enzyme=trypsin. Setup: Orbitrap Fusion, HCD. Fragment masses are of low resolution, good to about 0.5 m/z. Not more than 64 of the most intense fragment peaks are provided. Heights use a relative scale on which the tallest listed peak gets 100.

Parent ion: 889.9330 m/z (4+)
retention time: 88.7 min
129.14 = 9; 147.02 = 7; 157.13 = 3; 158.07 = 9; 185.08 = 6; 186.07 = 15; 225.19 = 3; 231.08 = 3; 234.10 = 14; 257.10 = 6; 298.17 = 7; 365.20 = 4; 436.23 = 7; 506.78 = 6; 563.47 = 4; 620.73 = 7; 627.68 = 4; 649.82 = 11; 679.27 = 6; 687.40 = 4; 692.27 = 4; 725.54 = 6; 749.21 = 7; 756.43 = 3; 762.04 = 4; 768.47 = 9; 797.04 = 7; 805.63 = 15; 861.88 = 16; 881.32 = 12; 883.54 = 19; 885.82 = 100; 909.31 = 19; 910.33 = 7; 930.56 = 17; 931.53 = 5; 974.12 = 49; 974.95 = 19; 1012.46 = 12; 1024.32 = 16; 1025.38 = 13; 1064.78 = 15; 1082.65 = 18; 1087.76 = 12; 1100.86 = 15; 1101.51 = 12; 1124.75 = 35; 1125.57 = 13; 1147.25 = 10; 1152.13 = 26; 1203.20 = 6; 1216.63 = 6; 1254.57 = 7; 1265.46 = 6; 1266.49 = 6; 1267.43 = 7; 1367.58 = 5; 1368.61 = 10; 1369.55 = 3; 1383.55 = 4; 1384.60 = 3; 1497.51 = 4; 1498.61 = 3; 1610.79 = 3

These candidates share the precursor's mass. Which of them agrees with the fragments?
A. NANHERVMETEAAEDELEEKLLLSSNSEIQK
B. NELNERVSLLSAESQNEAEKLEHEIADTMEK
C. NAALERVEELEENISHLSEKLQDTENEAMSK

C. Ion types: b and y; matched: 11 for A, 4 for B and 41 for C.

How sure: 0.99
Fragment assignments:
147.02	y1
234.10	y2
365.20	y3
436.23	y4
679.27	y6
909.31	y8
1024.32	y9
1265.46	y11
861.88	y15(2+)
930.56	y16(2+)
974.12	y17(2+)
649.82	y17(3+)
1087.76	y19(2+)
1152.13	y20(2+)
768.47	y20(3+)
1216.63	y21(2+)
1100.86	y28(3+)
1124.75	y29(3+)
186.07	b2
257.10	b3
1012.46	b9
506.78	b9(2+)
563.47	b10(2+)
1254.57	b11
1383.55	b12
692.27	b12(2+)
1610.79	b14
1082.65	b19(2+)
1203.20	b21(2+)
1064.78	b28(3+)
158.07	a2
129.14	y1-18 or b3(2+)
883.54	b8 or b23(3+)
910.33	y8 isotope
1025.38	y9 isotope
1266.49	y11 isotope
1384.60	b12 isotope